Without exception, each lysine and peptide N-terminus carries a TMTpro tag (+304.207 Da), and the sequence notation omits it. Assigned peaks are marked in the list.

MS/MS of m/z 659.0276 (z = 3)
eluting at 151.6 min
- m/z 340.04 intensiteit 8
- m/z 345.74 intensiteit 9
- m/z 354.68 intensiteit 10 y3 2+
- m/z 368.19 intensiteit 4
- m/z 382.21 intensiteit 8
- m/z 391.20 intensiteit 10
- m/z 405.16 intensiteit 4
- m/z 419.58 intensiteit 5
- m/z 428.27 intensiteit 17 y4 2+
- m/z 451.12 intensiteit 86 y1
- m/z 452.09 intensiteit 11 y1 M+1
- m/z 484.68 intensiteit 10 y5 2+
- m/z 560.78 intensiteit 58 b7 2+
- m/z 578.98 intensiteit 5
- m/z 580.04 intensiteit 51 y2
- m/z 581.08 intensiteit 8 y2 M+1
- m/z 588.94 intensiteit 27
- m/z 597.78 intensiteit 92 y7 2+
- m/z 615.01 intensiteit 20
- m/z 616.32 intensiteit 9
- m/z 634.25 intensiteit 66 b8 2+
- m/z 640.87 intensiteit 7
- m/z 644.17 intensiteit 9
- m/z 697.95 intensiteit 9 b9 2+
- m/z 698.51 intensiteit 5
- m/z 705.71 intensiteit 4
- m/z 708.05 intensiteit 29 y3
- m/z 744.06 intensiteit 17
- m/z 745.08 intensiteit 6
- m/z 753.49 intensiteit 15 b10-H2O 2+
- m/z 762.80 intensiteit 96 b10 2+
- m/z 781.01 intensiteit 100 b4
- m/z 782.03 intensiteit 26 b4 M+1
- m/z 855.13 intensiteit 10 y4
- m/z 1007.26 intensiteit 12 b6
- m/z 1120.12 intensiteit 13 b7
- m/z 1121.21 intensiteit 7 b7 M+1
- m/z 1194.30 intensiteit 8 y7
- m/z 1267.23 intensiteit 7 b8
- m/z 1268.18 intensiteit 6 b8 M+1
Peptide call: DM(+15.99)TIPELFQEK - 99%
Modifications: oxidation on M2
Error: -1.0 ppm
Cleavages seen: 6 of 10
Neutral mass: 1974.061 Da
Order taken from the database: D1-I4, P5-E6

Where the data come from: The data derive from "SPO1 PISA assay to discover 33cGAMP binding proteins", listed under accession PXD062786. Taxon: Bacillus phage SPO1. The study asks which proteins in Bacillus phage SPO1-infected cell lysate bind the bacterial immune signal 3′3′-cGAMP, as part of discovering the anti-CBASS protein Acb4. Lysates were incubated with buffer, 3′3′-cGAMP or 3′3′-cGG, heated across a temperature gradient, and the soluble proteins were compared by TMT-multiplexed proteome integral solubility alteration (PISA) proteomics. Infected lysate plus ligand (200 µM) heated 48–58 °C; soluble fraction reduced, alkylated, precipitated, trypsin/LysC digested, TMTpro 16-plex labelled, pooled, high-pH fractionated (6); Orbitrap Eclipse with FAIMS, 180-min nanoLC, SPS-MS3 quantification. Recorded for this sample: material: phage-infected cell lysate; extract: soluble protein after heat treatment (PISA); multiplexed conditions: buffer control, 3′3′-cGAMP 200 µM, 3′3′-cGG 200 µM; heat gradient 48–58 °C. Proteins were subjected to digestion with trypsin. How were the spectra acquired? On Orbitrap Eclipse, using CID. The fragment scans are low resolution (about ±0.5 m/z).